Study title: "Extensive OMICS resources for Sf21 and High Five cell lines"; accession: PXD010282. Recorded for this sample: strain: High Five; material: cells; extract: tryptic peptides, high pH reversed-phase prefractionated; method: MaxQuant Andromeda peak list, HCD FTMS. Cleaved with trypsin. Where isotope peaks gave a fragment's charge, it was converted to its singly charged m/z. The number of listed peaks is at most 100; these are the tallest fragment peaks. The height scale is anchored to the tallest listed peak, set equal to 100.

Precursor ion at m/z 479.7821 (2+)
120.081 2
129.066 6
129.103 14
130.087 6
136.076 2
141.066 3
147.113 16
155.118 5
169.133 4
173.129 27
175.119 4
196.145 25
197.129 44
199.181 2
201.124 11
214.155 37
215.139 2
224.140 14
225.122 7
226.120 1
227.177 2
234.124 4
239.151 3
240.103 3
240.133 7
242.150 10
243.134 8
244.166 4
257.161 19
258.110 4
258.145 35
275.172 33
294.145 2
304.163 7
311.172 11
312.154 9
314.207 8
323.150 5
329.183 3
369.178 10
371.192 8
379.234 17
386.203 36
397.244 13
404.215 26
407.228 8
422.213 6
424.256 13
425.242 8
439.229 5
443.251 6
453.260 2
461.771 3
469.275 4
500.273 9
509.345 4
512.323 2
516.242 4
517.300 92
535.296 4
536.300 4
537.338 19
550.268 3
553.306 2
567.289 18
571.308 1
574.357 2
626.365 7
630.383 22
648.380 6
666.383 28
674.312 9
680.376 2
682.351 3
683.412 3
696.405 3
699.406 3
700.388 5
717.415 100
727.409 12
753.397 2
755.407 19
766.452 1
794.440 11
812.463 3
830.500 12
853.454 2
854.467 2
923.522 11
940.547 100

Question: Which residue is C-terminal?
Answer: Lysine, K.

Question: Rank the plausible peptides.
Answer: QLSILEQK [secure]

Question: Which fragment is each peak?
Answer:
| m/z | ion |
|---|---|
| 129.103 | y1-18 |
| 130.087 | y1-17 |
| 147.113 | y1 |
| 173.129 | internal-LS-28 |
| 199.181 | internal-IL-28 |
| 201.124 | internal-LS |
| 214.155 | a2 |
| 215.139 | internal-LE-28 |
| 224.140 | b2-18 |
| 225.122 | b2-17 |
| 227.177 | internal-IL |
| 242.150 | b2 |
| 243.134 | internal-LE |
| 257.161 | y2-18 |
| 258.110 | internal-EQ |
| 258.145 | y2-17 |
| 275.172 | y2 |
| 311.172 | b3-18 |
| 312.154 | b3-17 |
| 314.207 | internal-LSI |
| 329.183 | b3 |
| 371.192 | internal-LEQ |
| 386.203 | y3-18 |
| 404.215 | y3 |
| 424.256 | b4-18 |
| 425.242 | b4-17 |
| 443.251 | internal-SILE |
| 500.273 | y4-17 |
| 517.300 | y4 |
| 537.338 | b5-18 |
| 630.383 | y5 |
| 666.383 | b6-18 |
| 699.406 | y6-18 |
| 700.388 | y6-17 |
| 717.415 | y6 |
| 794.440 | b7-18 |
| 830.500 | y7 |

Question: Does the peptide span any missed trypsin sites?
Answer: Zero.

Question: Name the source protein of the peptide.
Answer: V-type proton ATPase subunit H isoform X1 (LOC113492751, A0A7E5VD25, Trichoplusia ni), residues 372 to 379.

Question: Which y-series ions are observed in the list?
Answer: y1, y2, y3, y4, y5, y6 and y7.

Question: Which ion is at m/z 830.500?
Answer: m/z 830.500, ion y7, the last 7 residues (LSILEQK), charge 1+.